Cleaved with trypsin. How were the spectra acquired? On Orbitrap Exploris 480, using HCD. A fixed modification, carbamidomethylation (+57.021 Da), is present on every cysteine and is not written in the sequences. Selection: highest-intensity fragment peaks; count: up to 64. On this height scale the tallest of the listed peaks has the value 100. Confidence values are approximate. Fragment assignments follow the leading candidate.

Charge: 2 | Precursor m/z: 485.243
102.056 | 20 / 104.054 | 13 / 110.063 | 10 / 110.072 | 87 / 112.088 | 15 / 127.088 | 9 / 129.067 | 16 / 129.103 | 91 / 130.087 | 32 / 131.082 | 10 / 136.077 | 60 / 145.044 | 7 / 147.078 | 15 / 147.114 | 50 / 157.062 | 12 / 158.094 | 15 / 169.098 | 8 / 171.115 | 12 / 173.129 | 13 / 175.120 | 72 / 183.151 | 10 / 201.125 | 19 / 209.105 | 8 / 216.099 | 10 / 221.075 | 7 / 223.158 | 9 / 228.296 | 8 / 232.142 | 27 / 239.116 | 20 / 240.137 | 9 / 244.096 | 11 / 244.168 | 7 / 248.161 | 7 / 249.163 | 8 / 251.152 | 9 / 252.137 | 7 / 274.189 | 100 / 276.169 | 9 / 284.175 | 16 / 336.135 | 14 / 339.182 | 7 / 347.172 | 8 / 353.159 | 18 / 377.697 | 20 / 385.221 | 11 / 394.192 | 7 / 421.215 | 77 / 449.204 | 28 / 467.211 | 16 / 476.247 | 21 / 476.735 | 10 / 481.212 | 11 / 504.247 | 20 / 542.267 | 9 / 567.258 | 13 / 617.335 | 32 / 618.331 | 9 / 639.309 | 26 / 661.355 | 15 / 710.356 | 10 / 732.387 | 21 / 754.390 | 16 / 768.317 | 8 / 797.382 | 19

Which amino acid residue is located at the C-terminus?
R = arginine.

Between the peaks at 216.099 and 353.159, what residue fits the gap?
The gap is 137.060, which matches histidine (H), residue mass 137.059.

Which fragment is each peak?
imm(H): 110.072
imm(R-17): 112.088
y1-17: 158.094
y1: 175.120
b2: 216.099
y2: 274.189
b3-17: 336.135
b3: 353.159
y6^2+: 377.697
prec-17^2+: 476.735
y4: 504.247
y5: 617.335
y6: 754.390

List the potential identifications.
TNHIDDVR (0.99)

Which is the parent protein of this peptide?
Cyclin-G-associated kinase (A0A8R2M6S3), residues 448 to 455 (shared; other genes: 2).

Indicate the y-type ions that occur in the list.
y1, y2, y4, y5 and y6.

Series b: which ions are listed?
b2 and b3.